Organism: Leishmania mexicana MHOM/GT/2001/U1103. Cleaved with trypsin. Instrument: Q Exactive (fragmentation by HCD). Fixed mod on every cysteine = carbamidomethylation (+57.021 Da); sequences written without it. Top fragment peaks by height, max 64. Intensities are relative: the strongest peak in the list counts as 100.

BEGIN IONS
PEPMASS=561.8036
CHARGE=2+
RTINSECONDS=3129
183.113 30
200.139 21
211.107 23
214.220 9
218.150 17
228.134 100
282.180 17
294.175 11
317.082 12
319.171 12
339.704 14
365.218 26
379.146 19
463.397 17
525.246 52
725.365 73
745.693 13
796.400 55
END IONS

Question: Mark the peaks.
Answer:
ion	m/z
a2	200.139
b2-NH3	211.107
y2	218.150
b2	228.134
y3	365.218
int(CFA)	379.146
y4	525.246
y6	725.365
y7	796.400

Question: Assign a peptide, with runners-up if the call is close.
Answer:
- LNVASLCFAK - 0.99